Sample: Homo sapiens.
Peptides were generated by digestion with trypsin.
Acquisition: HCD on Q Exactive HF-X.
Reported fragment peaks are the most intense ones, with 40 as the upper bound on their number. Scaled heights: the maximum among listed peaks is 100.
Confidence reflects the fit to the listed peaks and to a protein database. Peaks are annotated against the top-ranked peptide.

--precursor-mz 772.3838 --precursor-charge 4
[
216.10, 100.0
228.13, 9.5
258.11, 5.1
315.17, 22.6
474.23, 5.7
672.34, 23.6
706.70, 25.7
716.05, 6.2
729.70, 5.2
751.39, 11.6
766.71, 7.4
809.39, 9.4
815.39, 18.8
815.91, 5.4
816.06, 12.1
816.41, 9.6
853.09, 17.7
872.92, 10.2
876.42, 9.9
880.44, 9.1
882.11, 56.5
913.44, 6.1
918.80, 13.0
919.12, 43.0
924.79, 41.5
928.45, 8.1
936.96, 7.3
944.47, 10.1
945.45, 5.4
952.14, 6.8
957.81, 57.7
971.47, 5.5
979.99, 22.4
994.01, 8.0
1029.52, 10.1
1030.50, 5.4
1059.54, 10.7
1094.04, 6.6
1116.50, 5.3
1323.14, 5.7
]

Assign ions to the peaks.
mz,ion
751.39,y13++
815.91,y14++
880.44,y15++
944.47,y16++
979.99,y17++
1029.52,y18++
1094.04,y19++
729.70,y19+++
815.39,y21+++
853.09,y22+++
882.11,y23+++
924.79,y24+++
957.81,y25+++
216.10,b2
315.17,b3
971.47,b26+++
228.13,int. QV
258.11,int. EQ
816.41,y14++ isotope

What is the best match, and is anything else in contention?
SQVQSLEQEVAQEEGTSQALREEAQRR - confident

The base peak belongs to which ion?
The m/z 216.10 peak is b2, meaning the first 2 residues (SQ), charge 1+.

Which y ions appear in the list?
y13, y14, y15, y16, y17, y18, y19, y21, y22, y23, y24 and y25.

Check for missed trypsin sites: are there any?
Number missed: 2, directly after R21 and R26.

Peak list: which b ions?
b2, b3 and b26.